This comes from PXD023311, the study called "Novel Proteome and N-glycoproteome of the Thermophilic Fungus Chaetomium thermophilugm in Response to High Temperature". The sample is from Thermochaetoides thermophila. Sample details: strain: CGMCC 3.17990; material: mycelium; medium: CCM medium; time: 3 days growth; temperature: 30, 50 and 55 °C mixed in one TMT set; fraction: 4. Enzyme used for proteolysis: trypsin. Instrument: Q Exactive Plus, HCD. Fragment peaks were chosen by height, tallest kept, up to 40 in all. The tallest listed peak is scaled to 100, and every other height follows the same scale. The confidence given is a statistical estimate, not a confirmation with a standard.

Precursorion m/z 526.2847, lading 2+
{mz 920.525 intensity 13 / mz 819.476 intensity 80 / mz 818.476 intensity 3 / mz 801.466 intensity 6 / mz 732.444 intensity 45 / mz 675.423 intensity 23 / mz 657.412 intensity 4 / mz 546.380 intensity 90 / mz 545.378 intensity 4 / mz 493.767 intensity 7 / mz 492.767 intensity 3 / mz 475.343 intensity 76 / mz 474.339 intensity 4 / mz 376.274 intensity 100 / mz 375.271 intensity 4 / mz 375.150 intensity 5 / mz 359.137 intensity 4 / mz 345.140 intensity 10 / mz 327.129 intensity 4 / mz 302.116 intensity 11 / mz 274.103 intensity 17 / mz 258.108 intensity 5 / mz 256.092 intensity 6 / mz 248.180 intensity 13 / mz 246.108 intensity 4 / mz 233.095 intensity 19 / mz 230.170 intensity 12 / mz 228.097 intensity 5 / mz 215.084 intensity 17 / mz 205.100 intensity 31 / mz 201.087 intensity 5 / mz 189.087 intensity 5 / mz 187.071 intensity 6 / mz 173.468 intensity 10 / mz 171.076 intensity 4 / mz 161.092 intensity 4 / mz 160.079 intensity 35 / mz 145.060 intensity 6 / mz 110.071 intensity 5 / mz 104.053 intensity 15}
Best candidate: (ac)-SGSAAIM(ox)K(tmt)
Estimated probability: 95%
Elemental formula: C41[13C]4H79N10[15N]O15S
Mass error: -3.2 ppm
Bond coverage: 4 of 7
Taxon: Chaetomium thermophilum
Neutral mass: 1050.555 Da
Order not shown by the fragments: S1-G2, A5-M7
Fragment annotation:
{mz 920.525 intensity 13 "?" / mz 819.476 intensity 80 "?" / mz 818.476 intensity 3 "?" / mz 801.466 intensity 6 "?" / mz 732.444 intensity 45 "?" / mz 675.423 intensity 23 "?" / mz 657.412 intensity 4 "?" / mz 546.380 intensity 90 "?" / mz 545.378 intensity 4 "?" / mz 493.767 intensity 7 "?" / mz 492.767 intensity 3 "?" / mz 475.343 intensity 76 "?" / mz 474.339 intensity 4 "?" / mz 376.274 intensity 100 "y1" / mz 375.271 intensity 4 "?" / mz 375.150 intensity 5 "?" / mz 359.137 intensity 4 "?" / mz 345.140 intensity 10 "b4" / mz 327.129 intensity 4 "b4-H2O" / mz 302.116 intensity 11 "?" / mz 274.103 intensity 17 "b3" / mz 258.108 intensity 5 "?" / mz 256.092 intensity 6 "b3-H2O" / mz 248.180 intensity 13 "?" / mz 246.108 intensity 4 "a3" / mz 233.095 intensity 19 "?" / mz 230.170 intensity 12 "whole tag" / mz 228.097 intensity 5 "?" / mz 215.084 intensity 17 "?" / mz 205.100 intensity 31 "?" / mz 201.087 intensity 5 "?" / mz 189.087 intensity 5 "?" / mz 187.071 intensity 6 "b2" / mz 173.468 intensity 10 "?" / mz 171.076 intensity 4 "?" / mz 161.092 intensity 4 "?" / mz 160.079 intensity 35 "?" / mz 145.060 intensity 6 "?" / mz 110.071 intensity 5 "?" / mz 104.053 intensity 15 "imm. M"}